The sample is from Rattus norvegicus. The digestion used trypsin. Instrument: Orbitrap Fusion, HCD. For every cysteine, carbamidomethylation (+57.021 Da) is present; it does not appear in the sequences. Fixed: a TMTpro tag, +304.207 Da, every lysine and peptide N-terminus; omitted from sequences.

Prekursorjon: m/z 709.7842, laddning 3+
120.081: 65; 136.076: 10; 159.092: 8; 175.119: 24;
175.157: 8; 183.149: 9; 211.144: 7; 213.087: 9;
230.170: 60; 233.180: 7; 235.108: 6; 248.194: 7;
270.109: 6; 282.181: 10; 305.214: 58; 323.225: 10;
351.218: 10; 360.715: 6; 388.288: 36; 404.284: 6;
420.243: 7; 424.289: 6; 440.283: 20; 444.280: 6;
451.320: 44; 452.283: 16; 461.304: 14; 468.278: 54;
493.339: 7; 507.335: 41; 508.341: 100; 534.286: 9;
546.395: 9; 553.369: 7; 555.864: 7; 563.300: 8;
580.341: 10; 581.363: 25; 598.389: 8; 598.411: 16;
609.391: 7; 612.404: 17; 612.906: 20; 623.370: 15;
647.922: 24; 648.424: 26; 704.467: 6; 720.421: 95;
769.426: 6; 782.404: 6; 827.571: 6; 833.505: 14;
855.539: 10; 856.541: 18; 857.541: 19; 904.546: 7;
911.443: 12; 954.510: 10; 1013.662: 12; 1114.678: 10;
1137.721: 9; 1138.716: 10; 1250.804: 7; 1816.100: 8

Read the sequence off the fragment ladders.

Precursor: m/z 709.7842; charge: 3+; neutral mass: 2126.331 Da.

y fragments, read from the C-terminus, starting with one water and one proton (19.018):
y1 451.320: +432.302 = K(+304.21)
y2 508.341: +57.021 = G
y3 623.370: +115.029 = D
y4 720.421: +97.051 = P
y5 833.505: +113.084 = L/I
y6 904.546: +71.041 = A
y8 1114.678: +210.132 = perhaps L/I + P (order unknown)
Gap between the last y ion and the whole peptide (MH+): 1012.66 = a stretch of undetermined residues

b series, reading in from the N-terminus, initial value a proton (1.007):
b1 468.278: +467.271 = Y with the terminal +304.21
b2 581.363: +113.085 = L/I
b3 1013.662: +432.299 = K(+304.21)

Partial sequence: YLK[210.132]ALPDGK. Any L could be I.

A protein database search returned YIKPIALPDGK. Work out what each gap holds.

The gap of 210.132 is PI, calculated 210.137.
Peptide mass: 2126.328 Da (calculated).

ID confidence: confident, 99%
Peak labels: 136.076 Imm-Y; 183.149 internal PI-CO; 211.144 internal PI; 213.087 internal PD; 270.109 internal PDG; 282.181 internal PIA; 305.214 tag ion; 360.715 y4²⁺; 440.283 a1; 451.320 y1; 468.278 b1; 507.335 b3²⁺; 508.341 y2; 546.395 internal IK; 553.369 a2; 555.864 b4²⁺; 581.363 b2; 612.404 b5²⁺; 612.906 b5²⁺ 13C; 623.370 y3; 647.922 b6²⁺; 648.424 b6²⁺ 13C; 704.467 b7²⁺; 720.421 y4; 833.505 y5; 904.546 y6; 1013.662 b3; 1114.678 y8